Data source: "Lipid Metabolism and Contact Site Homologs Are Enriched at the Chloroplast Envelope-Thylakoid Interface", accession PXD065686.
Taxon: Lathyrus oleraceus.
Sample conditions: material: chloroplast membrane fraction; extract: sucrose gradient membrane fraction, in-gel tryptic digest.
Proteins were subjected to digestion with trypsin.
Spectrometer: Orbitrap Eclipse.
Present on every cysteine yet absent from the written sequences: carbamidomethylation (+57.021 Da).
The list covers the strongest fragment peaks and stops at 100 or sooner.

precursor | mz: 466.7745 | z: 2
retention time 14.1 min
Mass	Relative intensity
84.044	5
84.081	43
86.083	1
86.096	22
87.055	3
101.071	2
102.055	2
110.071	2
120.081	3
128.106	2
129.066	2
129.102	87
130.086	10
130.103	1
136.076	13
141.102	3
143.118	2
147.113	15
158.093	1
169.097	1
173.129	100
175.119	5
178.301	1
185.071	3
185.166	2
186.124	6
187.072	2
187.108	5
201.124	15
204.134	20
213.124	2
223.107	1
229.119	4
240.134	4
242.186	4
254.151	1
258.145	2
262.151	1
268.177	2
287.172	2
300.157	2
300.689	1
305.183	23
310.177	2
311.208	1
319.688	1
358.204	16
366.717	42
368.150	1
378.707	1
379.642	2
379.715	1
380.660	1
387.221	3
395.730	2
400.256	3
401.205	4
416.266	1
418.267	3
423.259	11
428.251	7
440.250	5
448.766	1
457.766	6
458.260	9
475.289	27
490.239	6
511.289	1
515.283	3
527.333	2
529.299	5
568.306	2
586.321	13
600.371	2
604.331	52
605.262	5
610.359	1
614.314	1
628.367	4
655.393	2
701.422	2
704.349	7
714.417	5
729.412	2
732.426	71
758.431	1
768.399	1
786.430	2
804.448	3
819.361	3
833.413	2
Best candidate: SLKEGITGK
Conf.: 0.99
Bonds covered: 8 of 8; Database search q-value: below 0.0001; Observed mass: 931.534 Da
What each peak is: 173.129 a2; 129.102 y1-H2O; 732.426 y7; 604.331 y6; 84.081 K-NH3 immonium; 366.717 y7^2; 475.289 y5; 305.183 y3; 86.096 L/I immonium; 204.134 y2; 358.204 y7-NH3^2; 147.113 y1; 201.124 b2; 586.321 y6-H2O; 423.259 y8^2; 130.086 y1-NH3; 458.260 b4; 428.251 int. LKEG; 186.124 y2-H2O; 457.766 parent-H2O^2; 440.250 b4-H2O; 714.417 y7-H2O; 84.044 E-H2O immonium; 187.108 y2-NH3; 628.367 b6; 401.205 int. EGIT; 242.186 int. LK; 515.283 b5; 418.267 y4; 400.256 y4-H2O; 287.172 y3-H2O; 600.371 a6; 258.145 b5^2; 102.055 E immonium; 729.412 b7; 187.072 int. EG; 786.430 b8; 701.422 a7; 300.157 int. EGI; 311.208 b3-H2O; 610.359 b6-H2O; 130.103 y1-H2O+i